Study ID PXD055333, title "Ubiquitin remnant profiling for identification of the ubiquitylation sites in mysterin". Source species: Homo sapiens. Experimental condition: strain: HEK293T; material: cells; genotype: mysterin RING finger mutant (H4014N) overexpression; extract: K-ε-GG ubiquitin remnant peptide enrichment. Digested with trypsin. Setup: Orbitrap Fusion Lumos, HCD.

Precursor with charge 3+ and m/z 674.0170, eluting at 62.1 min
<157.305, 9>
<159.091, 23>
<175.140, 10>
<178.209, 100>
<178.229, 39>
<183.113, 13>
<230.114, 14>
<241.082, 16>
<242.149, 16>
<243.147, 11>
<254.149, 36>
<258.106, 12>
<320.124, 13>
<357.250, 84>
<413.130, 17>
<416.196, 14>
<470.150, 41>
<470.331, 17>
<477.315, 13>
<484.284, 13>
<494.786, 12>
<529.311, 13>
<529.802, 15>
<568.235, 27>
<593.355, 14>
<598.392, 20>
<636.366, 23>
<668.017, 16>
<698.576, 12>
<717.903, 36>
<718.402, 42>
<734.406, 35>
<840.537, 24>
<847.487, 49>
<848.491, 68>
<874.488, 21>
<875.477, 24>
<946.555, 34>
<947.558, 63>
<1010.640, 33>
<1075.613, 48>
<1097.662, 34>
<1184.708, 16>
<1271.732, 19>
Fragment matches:
y3	357.250
y4	470.331
y5	598.392
y6	840.537
y7^2+	477.315
y8	1010.640
y9	1097.662
y10	1184.708
y11	1271.732
y11^2+	636.366
y12^2+	717.903
b2	258.106
b2-NH3	241.082
b4-NH3	413.130
b5-NH3	470.150
b6-H2O	568.235
a2	230.114
p-H2O^3+	668.017
y12^2+ isotope	718.402
Best hit: QEDGGVYSSSGLK(+114.04)QIPIK (secure)
Modifications: a diglycine remnant of ubiquitin on K13
Formula: C87H142N24O31
Matched intensity: 42%
Cleavages seen: 11 of 17
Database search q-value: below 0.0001
Protein: Tyrosine-protein kinase Fer (FER, P16591)
Organism: Homo sapiens